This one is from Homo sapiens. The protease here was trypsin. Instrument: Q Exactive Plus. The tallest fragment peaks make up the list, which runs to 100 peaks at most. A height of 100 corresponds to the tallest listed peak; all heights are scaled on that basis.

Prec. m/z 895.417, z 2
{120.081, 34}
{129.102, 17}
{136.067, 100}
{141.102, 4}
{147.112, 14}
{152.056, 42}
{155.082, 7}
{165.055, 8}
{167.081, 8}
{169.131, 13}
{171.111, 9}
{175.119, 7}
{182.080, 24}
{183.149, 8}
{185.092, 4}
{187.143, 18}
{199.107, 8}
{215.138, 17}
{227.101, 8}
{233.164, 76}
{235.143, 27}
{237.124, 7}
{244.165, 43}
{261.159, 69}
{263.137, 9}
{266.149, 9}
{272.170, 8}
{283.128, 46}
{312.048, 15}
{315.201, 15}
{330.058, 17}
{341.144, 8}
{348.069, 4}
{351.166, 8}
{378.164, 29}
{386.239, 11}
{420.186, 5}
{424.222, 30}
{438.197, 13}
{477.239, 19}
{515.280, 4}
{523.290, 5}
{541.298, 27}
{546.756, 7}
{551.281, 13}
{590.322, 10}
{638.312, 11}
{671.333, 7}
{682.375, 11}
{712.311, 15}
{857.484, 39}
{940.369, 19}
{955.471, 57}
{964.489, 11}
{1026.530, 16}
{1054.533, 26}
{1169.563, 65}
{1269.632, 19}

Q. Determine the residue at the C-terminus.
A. Lysine (K)

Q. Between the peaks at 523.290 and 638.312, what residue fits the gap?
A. Subtraction gives 115.022, which matches the residue mass of aspartate (D) (115.027).

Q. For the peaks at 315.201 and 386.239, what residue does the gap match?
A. The observed gap, 71.038, agrees with the residue mass of alanine (A), 71.037.

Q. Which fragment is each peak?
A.
mz,ion
147.112,y1+ +K
244.165,y2+ +P
315.201,y3+ +A
386.239,y4+ +A
515.280,y5+ +E
940.369,y8+ +S[+79.9663]EE
261.159,b2+ +FI
424.222,b3+ +Y
523.290,b4+ +V
638.312,b5+ +D
129.102,y1-H2O+
955.471,y9-H3PO4+
1054.533,y10-H3PO4+
1169.563,y11-H3PO4+
233.164,a2+
235.143,YV-CO internal
263.137,YV internal
378.164,YVD internal
120.081,imm(F)

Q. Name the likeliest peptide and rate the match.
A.
1. FIYVDVIS[+79.9663]EEEAAPK - firm, 99%

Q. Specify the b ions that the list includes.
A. b2, b3, b4 and b5.

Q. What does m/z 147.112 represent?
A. The peak at m/z 147.112 is y1+: the last residue (K), charge 1+.

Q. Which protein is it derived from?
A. SAM domain-containing protein SAMSN-1 (SAMSN1, Q9NSI8), residues 216 to 230.